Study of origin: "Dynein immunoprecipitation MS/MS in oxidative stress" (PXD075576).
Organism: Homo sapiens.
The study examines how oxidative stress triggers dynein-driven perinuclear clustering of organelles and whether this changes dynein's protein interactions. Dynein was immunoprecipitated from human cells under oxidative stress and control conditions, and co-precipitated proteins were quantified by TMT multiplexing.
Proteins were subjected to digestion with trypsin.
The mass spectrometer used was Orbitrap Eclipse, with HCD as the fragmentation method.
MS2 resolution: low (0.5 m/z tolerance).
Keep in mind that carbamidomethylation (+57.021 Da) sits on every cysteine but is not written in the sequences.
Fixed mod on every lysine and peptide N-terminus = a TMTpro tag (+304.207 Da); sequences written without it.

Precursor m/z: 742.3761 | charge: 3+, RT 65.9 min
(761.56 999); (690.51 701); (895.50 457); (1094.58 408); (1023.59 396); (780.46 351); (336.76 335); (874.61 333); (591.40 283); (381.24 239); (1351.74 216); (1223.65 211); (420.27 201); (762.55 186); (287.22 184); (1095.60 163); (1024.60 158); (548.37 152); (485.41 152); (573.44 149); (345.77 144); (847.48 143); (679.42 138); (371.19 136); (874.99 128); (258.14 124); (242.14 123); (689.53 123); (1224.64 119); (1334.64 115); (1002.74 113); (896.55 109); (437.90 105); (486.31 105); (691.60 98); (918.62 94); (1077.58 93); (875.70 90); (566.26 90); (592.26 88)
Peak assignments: 345.77 -> b4^2, 420.27 -> y4, 437.90 -> b6^2, 548.37 -> y5, 573.44 -> b3-H2O, 591.40 -> b3, 592.26 -> b3 isotope, 679.42 -> y6, 690.51 -> b4, 691.60 -> b4 isotope, 761.56 -> b5, 762.55 -> b5 isotope, 780.46 -> y7, 874.61 -> b6, 895.50 -> y8, 896.55 -> y8 isotope, 1002.74 -> b7, 1023.59 -> y9, 1024.60 -> y9 isotope, 1077.58 -> y10-NH3, 1094.58 -> y10, 1095.60 -> y10 isotope, 1223.65 -> y11, 1224.64 -> y11 isotope, 1334.64 -> y12-NH3, 1351.74 -> y12
Interpretation: QGTVALQEAQDTMQGTSR (0.99)
PTMs: only the fixed ones; Chemical formula: C84[13C]7H154N26[15N]2O34S; Precursor error: -0.6 ppm; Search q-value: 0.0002; Organism: Homo sapiens; Order not shown by the fragments: Q1-T3, G15-R18